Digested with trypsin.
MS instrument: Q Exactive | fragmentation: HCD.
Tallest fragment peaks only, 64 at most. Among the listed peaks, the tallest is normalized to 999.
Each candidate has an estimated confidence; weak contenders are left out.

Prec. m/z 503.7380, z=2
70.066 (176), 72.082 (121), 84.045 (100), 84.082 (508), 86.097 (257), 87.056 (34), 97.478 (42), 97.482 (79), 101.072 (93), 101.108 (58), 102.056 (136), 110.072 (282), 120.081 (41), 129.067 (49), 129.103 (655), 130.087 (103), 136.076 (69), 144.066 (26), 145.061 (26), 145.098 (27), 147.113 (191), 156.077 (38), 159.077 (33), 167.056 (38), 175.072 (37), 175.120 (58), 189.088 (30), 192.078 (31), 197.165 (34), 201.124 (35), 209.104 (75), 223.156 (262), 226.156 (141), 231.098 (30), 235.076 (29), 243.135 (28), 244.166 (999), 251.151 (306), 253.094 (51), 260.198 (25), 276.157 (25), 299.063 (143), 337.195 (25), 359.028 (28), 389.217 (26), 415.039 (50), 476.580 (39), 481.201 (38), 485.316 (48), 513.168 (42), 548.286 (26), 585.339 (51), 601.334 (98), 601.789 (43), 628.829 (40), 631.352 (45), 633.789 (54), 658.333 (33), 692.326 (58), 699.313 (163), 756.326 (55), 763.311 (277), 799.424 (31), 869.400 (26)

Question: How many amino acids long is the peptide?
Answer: 8 amino acid residues.

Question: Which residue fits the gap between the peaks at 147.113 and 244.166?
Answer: Observed 97.053, residue mass 97.053, matched to proline (P).

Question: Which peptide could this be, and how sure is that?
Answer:
#1 HISM[Oxidation]YDPK - 98%

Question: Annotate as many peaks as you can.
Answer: 70.07 (imm. P), 84.08 (imm. K-NH3), 86.10 (imm. L/I), 101.11 (imm. K), 110.07 (imm. H), 129.10 (y_1-H2O), 130.09 (y_1-NH3), 136.08 (imm. Y), 147.11 (y_1), 201.12 (int. IS), 223.16 (a_2), 226.16 (y_2-H2O), 235.08 (int. SM[Oxidation]), 244.17 (y_2), 251.15 (b_2), 513.17 (int. SM[Oxidation]YD), 692.33 (y_6-CH4SO), 699.31 (b_6-CH4SO), 756.33 (y_6), 763.31 (b_6)

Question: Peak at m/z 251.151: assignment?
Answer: That's b_2 at m/z 251.151, in other words the first 2 residues (HI), charge 1+.

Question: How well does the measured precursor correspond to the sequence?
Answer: Error in ppm: +2.5 (calculated m/z 503.7368).

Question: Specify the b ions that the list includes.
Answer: b2 and b6.